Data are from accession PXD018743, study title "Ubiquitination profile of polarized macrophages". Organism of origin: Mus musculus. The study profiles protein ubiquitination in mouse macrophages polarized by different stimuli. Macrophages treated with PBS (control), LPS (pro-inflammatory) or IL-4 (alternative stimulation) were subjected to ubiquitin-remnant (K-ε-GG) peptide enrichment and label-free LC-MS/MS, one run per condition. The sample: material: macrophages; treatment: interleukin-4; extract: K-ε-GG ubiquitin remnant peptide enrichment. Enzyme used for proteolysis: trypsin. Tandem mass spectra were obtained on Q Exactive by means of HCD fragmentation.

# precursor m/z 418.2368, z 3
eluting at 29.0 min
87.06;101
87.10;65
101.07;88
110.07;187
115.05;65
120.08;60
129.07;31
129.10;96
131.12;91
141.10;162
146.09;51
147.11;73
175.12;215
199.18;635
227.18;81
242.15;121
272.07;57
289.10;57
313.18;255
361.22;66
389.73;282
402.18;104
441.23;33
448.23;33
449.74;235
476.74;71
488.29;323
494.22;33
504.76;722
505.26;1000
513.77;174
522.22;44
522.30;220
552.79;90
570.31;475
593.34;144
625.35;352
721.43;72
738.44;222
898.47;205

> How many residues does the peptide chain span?
It has 9 residues.

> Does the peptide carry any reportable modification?
Yes. Modification entry: carbamidomethylation on C4 and a diglycine remnant of ubiquitin on K8.

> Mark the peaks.
101.07 -> imm(Q), 110.07 -> imm(H), 175.12 -> y1, 199.18 -> a2, 227.18 -> b2, 242.15 -> internal LQ, 289.10 -> internal QC[+57.0215], 313.18 -> y4^2+, 402.18 -> internal LQC[+57.0215], 441.23 -> y6-17^2+, 449.74 -> y6^2+, 488.29 -> y3, 505.26 -> y7-17^2+, 513.77 -> y7^2+, 570.31 -> y8^2+, 625.35 -> y4, 738.44 -> y5, 898.47 -> y6

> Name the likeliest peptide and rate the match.
  LLQC[+57.0215]LHAK[+114.0429]R (confidence 99%)

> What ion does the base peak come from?
The peak at m/z 505.26 is the ion y7-17^2+, which here means the last 7 residues (QCLHAKR), charge 2+ after loss of ammonia.